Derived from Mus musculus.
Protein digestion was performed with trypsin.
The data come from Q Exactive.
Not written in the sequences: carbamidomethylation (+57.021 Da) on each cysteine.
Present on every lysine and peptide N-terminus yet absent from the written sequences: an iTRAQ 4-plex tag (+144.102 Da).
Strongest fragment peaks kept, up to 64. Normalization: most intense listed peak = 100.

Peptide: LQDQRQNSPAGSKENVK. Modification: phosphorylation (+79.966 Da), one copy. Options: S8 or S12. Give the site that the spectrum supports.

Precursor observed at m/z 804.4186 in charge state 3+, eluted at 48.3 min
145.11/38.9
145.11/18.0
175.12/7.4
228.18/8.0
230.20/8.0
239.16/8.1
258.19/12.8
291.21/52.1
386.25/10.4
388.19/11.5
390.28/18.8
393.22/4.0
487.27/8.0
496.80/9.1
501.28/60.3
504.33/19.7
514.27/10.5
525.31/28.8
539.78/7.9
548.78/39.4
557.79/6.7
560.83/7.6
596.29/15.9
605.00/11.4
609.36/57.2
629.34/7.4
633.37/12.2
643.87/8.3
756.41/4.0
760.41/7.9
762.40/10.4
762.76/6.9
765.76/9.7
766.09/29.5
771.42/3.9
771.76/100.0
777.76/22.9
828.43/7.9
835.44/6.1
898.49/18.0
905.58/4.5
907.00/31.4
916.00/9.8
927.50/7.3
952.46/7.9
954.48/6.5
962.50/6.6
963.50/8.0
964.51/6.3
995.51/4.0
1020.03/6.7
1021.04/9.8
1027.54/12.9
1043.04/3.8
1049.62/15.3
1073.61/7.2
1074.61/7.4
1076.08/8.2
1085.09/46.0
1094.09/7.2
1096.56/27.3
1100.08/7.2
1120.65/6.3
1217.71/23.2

Fits S8, not S12: y7^2 at 525.31, y9^2 at 609.36 and y9 at 1217.71. S8 is the modified position, so the peptide reads LQDQRQNS(ph)PAGSKENVK.

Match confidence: confident, 99%
Explained peaks:
- 230.20: a1
- 258.19: b1
- 291.21: y1
- 386.25: b2
- 390.28: y2
- 393.22: b5^2
- 496.80: y6^2
- 501.28: b3
- 504.33: y3
- 514.27: b7^2
- 525.31: y7^2
- 548.78: b8-H3PO4^2
- 560.83: y8^2
- 609.36: y9^2
- 629.34: b4
- 633.37: y4
- 643.87: y10-H3PO4^2
- 771.76: p-H3PO4^3
- 907.00: y14-H3PO4^2
- 962.50: b15-H3PO4^2
- 964.51: y15-H3PO4^2
- 1027.54: b7
- 1049.62: y7
- 1096.56: b8-H3PO4
- 1120.65: y8
- 1217.71: y9